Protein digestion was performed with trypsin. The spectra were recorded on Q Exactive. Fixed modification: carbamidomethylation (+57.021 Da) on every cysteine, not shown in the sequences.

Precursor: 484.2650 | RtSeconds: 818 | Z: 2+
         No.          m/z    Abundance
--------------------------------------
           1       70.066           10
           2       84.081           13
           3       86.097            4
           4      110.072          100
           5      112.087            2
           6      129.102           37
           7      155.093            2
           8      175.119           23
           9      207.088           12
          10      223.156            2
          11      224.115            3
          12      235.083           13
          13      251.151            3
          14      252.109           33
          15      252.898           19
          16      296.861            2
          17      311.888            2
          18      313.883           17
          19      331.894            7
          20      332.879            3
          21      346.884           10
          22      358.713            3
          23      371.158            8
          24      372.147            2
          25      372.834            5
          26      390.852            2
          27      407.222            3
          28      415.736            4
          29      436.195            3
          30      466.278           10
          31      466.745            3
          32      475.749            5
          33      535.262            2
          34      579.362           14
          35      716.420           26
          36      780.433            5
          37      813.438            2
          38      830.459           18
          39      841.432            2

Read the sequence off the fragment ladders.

Precursor m/z 484.2650, charge 2+, neutral mass 966.515 Da.

y series, reading in from the C-terminus, initial value water plus a proton (19.018):
y1 175.119: +156.101 = R
y3 466.278: +291.159 = a gap, perhaps K + Y
y4 579.362: +113.084 = L/I
y5 716.420: +137.058 = H
y6 830.459: +114.039 = N
From the last y ion up to MH+: 137.06 = H

Sequence with mass gaps: HNHL<291.159>R. Mass does not tell L from I, so L stands for either.

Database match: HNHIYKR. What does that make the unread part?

The gap of 291.159 is YK, calculated 291.158.
Peptide mass: 966.515 Da (calculated).

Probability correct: 99%
Explained peaks: 175.119 (y1), 466.278 (y3), 579.362 (y4), 716.420 (y5), 358.713 (y5++), 830.459 (y6), 415.736 (y6++), 252.109 (b2), 813.438 (y6-NH3), 407.222 (y6-NH3++), 235.083 (b2-NH3), 371.158 (b3-H2O), 224.115 (a2), 475.749 (precursor-NH3++), 223.156 (int(HI-CO)), 251.151 (int(HI)), 84.081 (immonium K-NH3), 86.097 (immonium L/I), 110.072 (immonium H), 112.087 (immonium R-NH3)